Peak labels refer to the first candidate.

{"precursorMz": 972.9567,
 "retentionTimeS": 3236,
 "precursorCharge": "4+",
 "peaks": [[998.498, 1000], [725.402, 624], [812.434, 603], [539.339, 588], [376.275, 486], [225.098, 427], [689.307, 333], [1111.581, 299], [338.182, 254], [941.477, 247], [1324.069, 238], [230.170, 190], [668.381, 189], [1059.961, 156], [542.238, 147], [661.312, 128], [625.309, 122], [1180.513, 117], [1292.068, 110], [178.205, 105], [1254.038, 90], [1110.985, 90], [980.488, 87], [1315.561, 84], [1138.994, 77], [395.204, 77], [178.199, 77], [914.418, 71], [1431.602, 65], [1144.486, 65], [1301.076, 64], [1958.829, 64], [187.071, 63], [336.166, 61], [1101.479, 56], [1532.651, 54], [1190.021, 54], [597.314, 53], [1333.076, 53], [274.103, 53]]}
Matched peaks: 187.071 internal GE; 225.098 b2; 230.170 whole tag; 274.103 internal GES; 338.182 b3; 376.275 y1; 395.204 b4; 539.339 y2; 542.238 b5; 625.309 b6-CH4SO; 661.312 a6; 668.381 y3; 689.307 b6; 725.402 y4; 812.434 y5; 914.418 b8; 941.477 y6; 980.488 y7-H2O; 998.498 y7; 1059.961 b19++; 1101.479 b20-H2O++; 1111.581 y8; 1138.994 b21++; 1180.513 b22-H2O++; 1254.038 b23++; 1324.069 b25-H2O++; 1333.076 b25++
Best match: SHLGM[+15.9949]FPQNSTSEANRDTETGTEASILGESGEYK[+229.1629] (prob. 0.99)
Mods: oxidation on M5 and a TMT 6/10/11-plex tag on K34; Formula: C159[13C]4H255N44[15N]O63S; Calculated mass: 3887.7959 Da; Share of listed intensity explained: 88%; Bonds covered: 18 of 33; Organism: Mus musculus; Measured neutral mass: 3887.798 Da

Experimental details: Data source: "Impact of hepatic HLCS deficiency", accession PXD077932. The sample analysed here came from Mus musculus. Sample conditions: run type: fraction series; material: liver; genotype: Hlcs floxed; time: 24 h fasted; tmt mix: eGFP-injected control and iCre-injected Hlcs liver knockout; fraction: 12. Cleavage enzyme: trypsin. Spectra were recorded on Orbitrap Fusion Lumos using HCD fragmentation.